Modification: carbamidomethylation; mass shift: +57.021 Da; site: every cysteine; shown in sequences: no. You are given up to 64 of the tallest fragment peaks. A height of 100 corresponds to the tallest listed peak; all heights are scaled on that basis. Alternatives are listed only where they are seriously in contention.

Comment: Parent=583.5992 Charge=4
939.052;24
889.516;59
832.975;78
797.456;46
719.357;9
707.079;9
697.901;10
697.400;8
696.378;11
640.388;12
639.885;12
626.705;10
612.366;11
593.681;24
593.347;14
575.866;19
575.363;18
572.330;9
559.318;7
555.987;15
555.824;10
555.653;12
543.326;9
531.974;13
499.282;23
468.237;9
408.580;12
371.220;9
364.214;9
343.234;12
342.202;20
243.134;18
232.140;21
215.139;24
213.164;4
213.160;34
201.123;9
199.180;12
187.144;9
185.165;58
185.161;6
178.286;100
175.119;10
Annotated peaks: 175.119 y1; 185.165 a2; 187.144 int. LT-CO; 201.123 int. SL; 213.160 b2; 215.139 int. LT; 243.134 int. LE; 342.202 b3; 531.974 y14+++; 543.326 y5; 555.653 y15+++; 555.987 y15+++ isotope; 575.363 y10++; 575.866 y10++ isotope; 593.347 y16+++; 593.681 y16+++ isotope; 639.885 y11++; 640.388 y11++ isotope; 697.400 y12++; 697.901 y12++ isotope; 707.079 y19+++; 797.456 y14++; 832.975 y15++; 889.516 y16++; 939.052 y17++
Proposed peptide: VLEIVLASLDEPRKPKPGLTR
Confidence: near certain, 99%
Theoretical neutral mass: 2330.3686 Da
Error: -0.4 ppm
Intensity explained: 66%
Bond coverage: 11 of 20
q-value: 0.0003
From protein: Catabolite repressor/activator (cra, P0ACP3)
Position in protein: 300-320
Taxon: Escherichia coli
Neutral mass: 2330.368 Da
Residues the ladder does not order: V1-L2, S8-L9, P12-K16, P17-T20

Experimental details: The sample derives from Escherichia coli. The study develops and validates false-discovery-rate estimation for protein-protein interactions identified by crosslinking mass spectrometry in E. coli. In this dataset, complexes affinity-purified from E. coli K12 strains with endogenously SPA-tagged RpoB, NusG or YacL were crosslinked with the photoactivatable crosslinker sulfo-SDA. Crosslinked peptides were separated by size exclusion and acquired per fraction in duplicate injections to map the binding site of YacL on RNA polymerase. Recorded for this sample: run type: fraction series; strain: K12; material: affinity pull-down eluate from cell lysate; genotype: SPA-tagged nusG; treatment: anti-FLAG pull-down, bait NusG; extract: sulfo-SDA crosslinked tryptic peptides, peptide size exclusion fraction; fraction: SEC fraction 07. Proteins were proteolysed with trypsin. Source instrument: Orbitrap Fusion Lumos.